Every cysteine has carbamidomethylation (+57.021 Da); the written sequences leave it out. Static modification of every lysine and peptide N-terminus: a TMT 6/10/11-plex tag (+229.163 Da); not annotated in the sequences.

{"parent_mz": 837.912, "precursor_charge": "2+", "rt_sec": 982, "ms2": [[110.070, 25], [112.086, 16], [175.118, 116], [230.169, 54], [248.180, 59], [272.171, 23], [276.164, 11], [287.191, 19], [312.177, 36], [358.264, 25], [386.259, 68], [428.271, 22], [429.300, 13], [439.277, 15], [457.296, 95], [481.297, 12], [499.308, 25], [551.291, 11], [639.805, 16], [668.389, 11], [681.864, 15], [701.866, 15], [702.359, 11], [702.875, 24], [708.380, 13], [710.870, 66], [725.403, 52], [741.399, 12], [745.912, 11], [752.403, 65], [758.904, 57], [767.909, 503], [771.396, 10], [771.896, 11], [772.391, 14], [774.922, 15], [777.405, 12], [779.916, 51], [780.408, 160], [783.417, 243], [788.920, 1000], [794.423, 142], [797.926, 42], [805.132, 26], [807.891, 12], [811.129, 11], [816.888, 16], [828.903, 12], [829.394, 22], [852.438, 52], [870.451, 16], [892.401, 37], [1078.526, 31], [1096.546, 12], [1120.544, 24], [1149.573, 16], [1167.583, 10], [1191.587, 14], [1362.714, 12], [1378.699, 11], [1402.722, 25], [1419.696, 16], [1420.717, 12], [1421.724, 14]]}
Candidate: GVAPNDS[+79.9663]PEAPRR - 0.99
Elemental formula: C64[13C]4H113N21[15N]O25P
Calculated mass: 1673.8089 Da
Share of listed intensity explained: 60%
Bonds covered: 9 of 12
Ion assignments: {"175.118": "y_1", "428.271": "y_3", "499.308": "y_4", "725.403": "y_6", "892.401": "y_7", "287.191": "b_1", "386.259": "b_2", "457.296": "b_3", "668.389": "b_5", "783.417": "b_6", "481.297": "y_4-H2O", "708.380": "y_6-NH3", "794.423": "y_7-H3PO4", "1120.544": "y_10-H3PO4", "1191.587": "y_11-H3PO4", "852.438": "b_7-H3PO4", "1078.526": "b_9-H3PO4", "1149.573": "b_10-H3PO4", "1402.722": "b_12-H3PO4", "701.866": "b_12-H3PO4++", "358.264": "a_2", "429.300": "a_3", "788.920": "precursor-H3PO4++", "828.903": "precursor-H2O++", "829.394": "precursor-NH3++", "551.291": "internal PEAPR", "112.086": "imm(R-NH3)", "230.169": "cleaved tag"}

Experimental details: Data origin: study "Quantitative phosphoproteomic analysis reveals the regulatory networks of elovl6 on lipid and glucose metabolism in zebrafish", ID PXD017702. Biological source: Danio rerio. Conditions of this sample: material: liver; extract: IMAC phosphopeptide enrichment; tmt mix: wild type and elovl6 knockout livers. Protease for the digest: trypsin. Setup: Q Exactive Plus, HCD.